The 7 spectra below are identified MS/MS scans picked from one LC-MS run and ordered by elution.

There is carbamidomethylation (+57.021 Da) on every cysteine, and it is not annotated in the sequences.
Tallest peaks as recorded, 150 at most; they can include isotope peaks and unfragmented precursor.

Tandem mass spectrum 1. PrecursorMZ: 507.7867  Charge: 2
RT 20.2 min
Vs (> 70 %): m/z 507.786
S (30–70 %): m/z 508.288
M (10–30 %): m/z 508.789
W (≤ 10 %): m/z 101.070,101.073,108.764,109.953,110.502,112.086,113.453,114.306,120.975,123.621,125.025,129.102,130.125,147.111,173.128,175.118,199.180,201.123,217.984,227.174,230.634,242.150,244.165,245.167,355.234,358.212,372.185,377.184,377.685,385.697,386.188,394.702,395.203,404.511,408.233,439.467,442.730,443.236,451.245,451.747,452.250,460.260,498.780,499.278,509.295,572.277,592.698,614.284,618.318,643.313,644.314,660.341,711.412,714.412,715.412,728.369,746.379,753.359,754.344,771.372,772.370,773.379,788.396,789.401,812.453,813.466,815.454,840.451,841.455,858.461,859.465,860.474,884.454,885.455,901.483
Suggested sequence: ILQAERER
Est. probability: 0.99
Could also be: n/a
Calculated mass: 1013.5618 Da; Precursor error: -2.9 ppm; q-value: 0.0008; Species: Flavobacterium johnsoniae; Order taken from the database: A4-E5
Identified fragments: 175.118 is y1, 460.260 is y3, 660.341 is y5, 788.396 is y6, 394.702 is y6 2+, 901.483 is y7, 451.245 is y7 2+, 227.174 is b2, 355.234 is b3, 711.412 is b6, 840.451 is b7, 572.277 is y4-NH3, 643.313 is y5-NH3, 771.372 is y6-NH3, 385.697 is y6-H2O 2+, 386.188 is y6-NH3 2+, 884.454 is y7-NH3, 442.730 is y7-NH3 2+, 199.180 is a2, 498.780 is precursor-H2O 2+, 499.278 is precursor-NH3 2+, 507.786 is precursor 2+, 242.150 is int(LQ), 101.070 is imm Q, 112.086 is imm R-NH3, 395.203 is y6 2+ 13C, 443.236 is y7-NH3 2+ 13C, 451.747 is y7 2+ 13C, 452.250 is y7 2+ 13C2, 508.288 is precursor 2+ 13C, 508.789 is precursor 2+ 13C2, 509.295 is precursor 2+ 13C3, 644.314 is y5-NH3 13C, 772.370 is y6-NH3 13C, 773.379 is y6-NH3 13C2, 789.401 is y6 13C, 841.455 is b7 13C, 885.455 is y7-NH3 13C

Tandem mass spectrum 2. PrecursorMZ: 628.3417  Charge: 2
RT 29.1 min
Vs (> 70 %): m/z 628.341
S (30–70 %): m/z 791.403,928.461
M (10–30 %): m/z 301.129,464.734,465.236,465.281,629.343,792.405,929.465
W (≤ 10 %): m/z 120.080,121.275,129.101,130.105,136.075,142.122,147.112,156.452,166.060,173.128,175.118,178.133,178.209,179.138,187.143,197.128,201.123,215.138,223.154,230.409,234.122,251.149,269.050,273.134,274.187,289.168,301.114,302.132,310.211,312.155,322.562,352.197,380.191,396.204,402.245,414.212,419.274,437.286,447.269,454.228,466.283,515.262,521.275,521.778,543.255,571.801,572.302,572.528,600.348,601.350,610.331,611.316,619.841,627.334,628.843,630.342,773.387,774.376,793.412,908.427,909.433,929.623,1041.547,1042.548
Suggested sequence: ITIHYPEQVR
Est. probability: 0.99
Could also be: n/a
Calculated mass: 1254.6721 Da; Precursor error: -2.6 ppm; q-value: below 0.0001; Species: Flavobacterium johnsoniae; Order taken from the database: Y5-E7
Identified fragments: 175.118 is y1, 274.187 is y2, 402.245 is y3, 791.403 is y6, 396.204 is y6 2+, 928.461 is y7, 464.734 is y7 2+, 1041.547 is y8, 521.275 is y8 2+, 571.801 is y9 2+, 215.138 is b2, 465.281 is b4, 611.316 is y5-NH3, 773.387 is y6-H2O, 774.376 is y6-NH3, 197.128 is b2-H2O, 310.211 is b3-H2O, 447.269 is b4-H2O, 610.331 is b5-H2O, 187.143 is a2, 437.286 is a4, 628.341 is precursor 2+, 223.154 is int(IH-CO), 251.149 is int(IH), 273.134 is int(HY-CO), 301.129 is int(HY), 352.197 is int(TIH), 414.212 is int(IHY), 454.228 is int(PEQV), 515.262 is int(TIHY), 136.075 is imm Y, 302.132 is int(HY) 13C, 465.236 is y7 2+ 13C, 466.283 is b4 13C, 521.778 is y8 2+ 13C, 572.302 is y9 2+ 13C, 628.843 is precursor 2+ 13C, 792.405 is y6 13C, 793.412 is y6 13C2, 929.465 is y7 13C, 1042.548 is y8 13C

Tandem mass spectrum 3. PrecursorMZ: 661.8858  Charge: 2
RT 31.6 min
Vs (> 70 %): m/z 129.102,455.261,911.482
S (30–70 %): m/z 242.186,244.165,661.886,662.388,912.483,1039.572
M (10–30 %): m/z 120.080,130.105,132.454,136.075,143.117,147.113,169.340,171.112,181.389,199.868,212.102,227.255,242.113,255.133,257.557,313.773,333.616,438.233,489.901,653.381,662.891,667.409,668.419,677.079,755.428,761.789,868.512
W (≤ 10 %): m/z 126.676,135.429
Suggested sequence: GILKEDVIPNPK
Est. probability: 0.99
Could also be: n/a
Calculated mass: 1321.7606 Da; Precursor error: -2.6 ppm; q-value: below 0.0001; Species: Flavobacterium johnsoniae; Order taken from the database: G1-I2, E5-D6, P9-N10
Identified fragments: 147.113 is y1, 244.165 is y2, 455.261 is y4, 667.409 is y6, 911.482 is y8, 1039.572 is y9, 171.112 is b2, 755.428 is b7, 868.512 is b8, 129.102 is y1-H2O, 438.233 is y4-NH3, 143.117 is a2, 661.886 is precursor 2+, 212.102 is int(PN), 242.186 is int(LK), 130.105 is y1-H2O 13C, 662.388 is precursor 2+ 13C, 662.891 is precursor 2+ 13C2, 912.483 is y8 13C

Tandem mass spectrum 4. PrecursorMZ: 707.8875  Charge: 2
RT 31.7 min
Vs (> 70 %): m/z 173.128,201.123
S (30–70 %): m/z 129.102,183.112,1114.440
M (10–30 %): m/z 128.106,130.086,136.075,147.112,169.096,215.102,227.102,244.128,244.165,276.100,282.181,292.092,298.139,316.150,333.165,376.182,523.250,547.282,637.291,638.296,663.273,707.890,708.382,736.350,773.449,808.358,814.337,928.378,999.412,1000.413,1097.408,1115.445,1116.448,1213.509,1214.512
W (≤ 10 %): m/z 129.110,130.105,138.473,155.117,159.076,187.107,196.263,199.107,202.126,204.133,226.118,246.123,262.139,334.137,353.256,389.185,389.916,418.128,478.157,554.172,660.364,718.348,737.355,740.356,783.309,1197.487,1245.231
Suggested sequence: KDGPMIIIAGAGSGK
Est. probability: 0.90
Could also be: n/a
Calculated mass: 1413.7650 Da; Precursor error: -3.2 ppm; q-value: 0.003; Species: Flavobacterium johnsoniae; Order taken from the database: K1-D2, G3-I6, A9-S13
Identified fragments: 147.112 is y1, 204.133 is y2, 547.282 is y7, 660.364 is y8, 773.449 is y9, 244.128 is b2, 129.102 is y1-H2O, 130.086 is y1-NH3, 187.107 is y2-NH3, 226.118 is b2-H2O, 227.102 is b2-NH3, 707.890 is precursor 2+, 130.105 is y1-H2O 13C

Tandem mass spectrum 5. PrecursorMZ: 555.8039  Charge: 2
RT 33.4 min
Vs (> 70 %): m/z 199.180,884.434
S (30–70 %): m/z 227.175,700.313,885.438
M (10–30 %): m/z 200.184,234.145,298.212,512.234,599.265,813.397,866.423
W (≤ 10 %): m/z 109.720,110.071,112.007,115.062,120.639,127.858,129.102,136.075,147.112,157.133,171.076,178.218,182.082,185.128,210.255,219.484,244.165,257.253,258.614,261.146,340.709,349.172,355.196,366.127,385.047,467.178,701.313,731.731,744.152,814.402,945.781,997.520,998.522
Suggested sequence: IIALTSYDSK
Est. probability: 0.99
Could also be: n/a
Calculated mass: 1109.5968 Da; Precursor error: -3.2 ppm; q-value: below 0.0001; Species: Flavobacterium johnsoniae; Order taken from the database: none
Identified fragments: 147.112 is y1, 234.145 is y2, 349.172 is y3, 512.234 is y4, 599.265 is y5, 700.313 is y6, 813.397 is y7, 884.434 is y8, 997.520 is y9, 227.175 is b2, 298.212 is b3, 129.102 is y1-H2O, 866.423 is y8-H2O, 199.180 is a2, 157.133 is int(IA-CO), 185.128 is int(IA), 366.127 is int(SYD), 467.178 is int(TSYD), 136.075 is imm Y, 200.184 is a2 13C, 701.313 is y6 13C, 814.402 is y7 13C, 885.438 is y8 13C, 998.522 is y9 13C

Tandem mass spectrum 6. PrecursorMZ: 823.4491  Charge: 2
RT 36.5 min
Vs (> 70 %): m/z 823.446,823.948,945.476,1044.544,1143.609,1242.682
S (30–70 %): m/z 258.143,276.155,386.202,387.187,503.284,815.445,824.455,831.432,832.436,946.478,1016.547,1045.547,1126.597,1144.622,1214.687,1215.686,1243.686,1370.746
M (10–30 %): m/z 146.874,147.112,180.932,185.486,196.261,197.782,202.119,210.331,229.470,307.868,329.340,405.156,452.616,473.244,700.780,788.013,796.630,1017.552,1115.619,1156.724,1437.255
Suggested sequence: FGIRLEDNVVVQEK
Est. probability: 0.99
Could also be: n/a
Calculated mass: 1644.8835 Da; Precursor error: +0.1 ppm; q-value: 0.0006; Species: Flavobacterium johnsoniae; Order taken from the database: F1-D7
Identified fragments: 147.112 is y1, 276.155 is y2, 503.284 is y4, 831.432 is b7, 945.476 is b8, 473.244 is b8 2+, 1044.544 is b9, 1143.609 is b10, 1242.682 is b11, 1370.746 is b12, 258.143 is y2-H2O, 386.202 is y3-H2O, 387.187 is y3-NH3, 1126.597 is b10-NH3, 1016.547 is a9, 1115.619 is a10, 1214.687 is a11, 823.446 is precursor 2+, 823.948 is precursor 2+ 13C, 824.455 is precursor 2+ 13C2, 832.436 is b7 13C, 946.478 is b8 13C, 1017.552 is a9 13C, 1045.547 is b9 13C, 1144.622 is b10 13C, 1215.686 is a11 13C, 1243.686 is b11 13C

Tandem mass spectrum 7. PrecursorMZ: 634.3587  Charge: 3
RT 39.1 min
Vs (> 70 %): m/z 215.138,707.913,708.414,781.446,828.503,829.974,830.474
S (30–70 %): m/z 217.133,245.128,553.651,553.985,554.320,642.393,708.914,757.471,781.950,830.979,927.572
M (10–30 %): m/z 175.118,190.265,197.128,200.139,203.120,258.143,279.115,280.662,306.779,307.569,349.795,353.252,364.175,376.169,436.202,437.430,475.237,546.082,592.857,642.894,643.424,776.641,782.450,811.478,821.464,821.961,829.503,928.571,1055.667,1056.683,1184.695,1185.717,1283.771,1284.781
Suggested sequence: ELPFMVEKVANINKLR
Est. probability: 0.99
Could also be: n/a
Calculated mass: 1900.0604 Da; Precursor error: -3.2 ppm; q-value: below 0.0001; Species: Flavobacterium johnsoniae; Order taken from the database: E1-L2, I12-L15
Identified fragments: 175.118 is y1, 643.424 is y5, 757.471 is y6, 828.503 is y7, 927.572 is y8, 1055.667 is y9, 592.857 is y10 2+, 1283.771 is y11, 642.393 is y11 2+, 707.913 is y12 2+, 781.446 is y13 2+, 829.974 is y14 2+, 553.651 is y14 3+, 200.139 is y3-NH3 2+, 811.478 is y7-NH3, 821.464 is y14-NH3 2+, 215.138 is a2, 217.133 is int(PF-CO), 245.128 is int(PF), 258.143 is int(EK), 279.115 is int(FM), 376.169 is int(PFM), 475.237 is int(PFMV), 553.985 is y14 3+ 13C, 554.320 is y14 3+ 13C2, 642.894 is y11 2+ 13C, 708.414 is y12 2+ 13C, 708.914 is y12 2+ 13C2, 781.950 is y13 2+ 13C, 782.450 is y13 2+ 13C2, 821.961 is y14-NH3 2+ 13C, 829.503 is y7 13C, 830.474 is y14 2+ 13C, 830.979 is y14 2+ 13C2, 928.571 is y8 13C, 1284.781 is y11 13C

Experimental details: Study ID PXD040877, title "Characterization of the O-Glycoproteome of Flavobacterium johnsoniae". Sampled organism(s): Flavobacterium johnsoniae UW101. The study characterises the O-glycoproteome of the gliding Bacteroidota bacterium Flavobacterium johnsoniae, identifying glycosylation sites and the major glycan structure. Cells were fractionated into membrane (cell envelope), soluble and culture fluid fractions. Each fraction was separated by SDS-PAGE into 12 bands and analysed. The sample: strain: UW101; extract: SDS-PAGE gel bands, trypsin digest. Peptides were generated by digestion with trypsin. Data acquired on Orbitrap Fusion Lumos.